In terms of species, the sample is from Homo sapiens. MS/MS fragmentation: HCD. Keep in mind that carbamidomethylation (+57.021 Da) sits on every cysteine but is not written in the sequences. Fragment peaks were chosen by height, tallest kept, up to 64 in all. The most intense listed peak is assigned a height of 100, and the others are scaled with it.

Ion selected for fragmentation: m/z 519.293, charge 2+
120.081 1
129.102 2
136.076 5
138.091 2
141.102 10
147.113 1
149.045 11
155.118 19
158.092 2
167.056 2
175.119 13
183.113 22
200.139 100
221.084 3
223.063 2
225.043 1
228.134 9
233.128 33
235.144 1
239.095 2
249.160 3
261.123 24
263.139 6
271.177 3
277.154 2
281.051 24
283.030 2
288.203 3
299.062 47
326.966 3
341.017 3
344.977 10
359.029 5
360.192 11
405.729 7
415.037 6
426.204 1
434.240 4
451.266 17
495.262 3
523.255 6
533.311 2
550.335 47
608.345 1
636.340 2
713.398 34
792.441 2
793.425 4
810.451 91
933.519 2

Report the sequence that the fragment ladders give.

Precursor record: m/z 519.293 | charge 2+ | neutral mass 1036.571 Da.

y series | from C-terminus | start H2O + H+ (19.018):
y1 175.119: +156.101 = R
y2 288.203: +113.084 = L/I
y3 451.266: +163.063 = Y
y4 550.335: +99.069 = V
y5 713.398: +163.063 = Y
y6 810.451: +97.053 = P
From the end of the y ladder to the whole peptide (MH+): 227.13 = a gap that could be A + R, or L/I + N, or Q + V

These singly charged ions give only part of the sequence: [227.13]PYVYLR. Read L as L or I.

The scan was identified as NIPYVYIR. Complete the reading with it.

NI weighs 227.127, for the gap of 227.13.
Peptide mass: 1036.571 Da (calculated).

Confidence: 0.99
Fragment matches: 136.08 Y immonium; 158.09 y1-17; 175.12 y1; 200.14 a2; 228.13 b2; 233.13 PY-28 internal; 235.14 YV-28 internal; 249.16 YI-28 internal; 261.12 PY internal; 263.14 YV internal; 271.18 y2-17; 277.15 YI internal; 288.20 y2; 360.19 PYV internal; 405.73 y6^2+; 426.20 YVY internal; 434.24 y3-17; 451.27 y3; 523.26 PYVY internal; 533.31 y4-17; 550.34 y4; 636.34 PYVYI internal; 713.40 y5; 793.43 y6-17; 810.45 y6